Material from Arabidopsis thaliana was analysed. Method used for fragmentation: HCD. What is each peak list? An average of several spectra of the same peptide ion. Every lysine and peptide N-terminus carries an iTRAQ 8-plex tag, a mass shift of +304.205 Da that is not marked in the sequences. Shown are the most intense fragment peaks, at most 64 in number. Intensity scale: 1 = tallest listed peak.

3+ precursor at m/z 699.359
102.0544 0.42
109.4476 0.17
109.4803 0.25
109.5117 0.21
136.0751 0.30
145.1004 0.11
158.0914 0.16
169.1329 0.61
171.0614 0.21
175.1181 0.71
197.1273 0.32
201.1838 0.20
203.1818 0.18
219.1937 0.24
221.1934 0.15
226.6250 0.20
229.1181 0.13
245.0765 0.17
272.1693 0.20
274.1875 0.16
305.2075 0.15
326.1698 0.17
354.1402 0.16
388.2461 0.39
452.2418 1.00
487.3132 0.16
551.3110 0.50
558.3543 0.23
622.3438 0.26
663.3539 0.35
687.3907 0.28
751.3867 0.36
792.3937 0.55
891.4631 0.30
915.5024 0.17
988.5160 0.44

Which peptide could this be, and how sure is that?
M[Oxidation]VAELDEPVEQNFVR 99%

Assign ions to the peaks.
175.1181 → y1
274.1875 → y2
663.3539 → y5
792.3937 → y6
891.4631 → y7
988.5160 → y8
452.2418 → b1
551.3110 → b2
622.3438 → b3
751.3867 → b4
158.0914 → y1-NH3
487.3132 → b2-CH4SO
558.3543 → b3-CH4SO
687.3907 → b4-CH4SO
915.5024 → b6-CH4SO
169.1329 → internal PV-CO
197.1273 → internal PV
229.1181 → internal LD
245.0765 → internal DE
326.1698 → internal EPV
102.0544 → imm E
305.2075 → cleaved tag

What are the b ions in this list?
b1, b2, b3 and b4.

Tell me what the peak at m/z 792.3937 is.
m/z 792.3937 is y6: the last 6 residues (EQNFVR), charge 1+.